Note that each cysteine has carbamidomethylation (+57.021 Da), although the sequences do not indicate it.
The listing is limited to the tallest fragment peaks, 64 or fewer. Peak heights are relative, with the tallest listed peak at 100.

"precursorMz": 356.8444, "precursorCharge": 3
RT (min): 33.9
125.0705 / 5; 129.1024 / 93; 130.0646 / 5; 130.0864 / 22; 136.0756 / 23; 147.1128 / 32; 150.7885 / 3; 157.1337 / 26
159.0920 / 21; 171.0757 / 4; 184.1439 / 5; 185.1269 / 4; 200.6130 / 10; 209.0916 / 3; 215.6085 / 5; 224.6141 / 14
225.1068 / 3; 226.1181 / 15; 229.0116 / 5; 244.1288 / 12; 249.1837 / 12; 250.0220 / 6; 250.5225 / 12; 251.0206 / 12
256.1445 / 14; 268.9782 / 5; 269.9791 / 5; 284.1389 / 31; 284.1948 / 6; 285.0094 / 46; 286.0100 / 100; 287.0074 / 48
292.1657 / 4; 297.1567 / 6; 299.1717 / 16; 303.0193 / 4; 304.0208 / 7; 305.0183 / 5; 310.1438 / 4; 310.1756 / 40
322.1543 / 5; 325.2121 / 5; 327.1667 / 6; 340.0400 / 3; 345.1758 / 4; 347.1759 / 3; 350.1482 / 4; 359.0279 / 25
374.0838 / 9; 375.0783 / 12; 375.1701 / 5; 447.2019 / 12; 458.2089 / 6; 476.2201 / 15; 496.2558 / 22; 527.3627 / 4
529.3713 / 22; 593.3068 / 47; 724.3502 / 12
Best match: TDKMPWYK (secure)
Modifications: none
Error: +0.3 ppm
Explained intensity: 41%
Observed mass: 1067.511 Da
Residues the ladder does not order: T1-K3
Peak assignments:
ion	m/z
y1-H2O+	129.1024
y1-NH3+	130.0864
immonium Y	136.0756
y1+	147.1128
immonium W	159.0920
y2-H2O+	292.1657
y4++	297.1567
y2+	310.1756
b3-H2O+	327.1667
b3+	345.1758
int(DKM)	375.1701
int(PWY)	447.2019
b4-H2O+	458.2089
b4+	476.2201
y3+	496.2558
y4+	593.3068
y5+	724.3502

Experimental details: Sample conditions: organism: Medusavirus; material: purified virus particles; extract: whole virion proteins, tryptic digest; genome: AP018495. The peptides result from digestion with trypsin. Data were collected on Q Exactive Plus.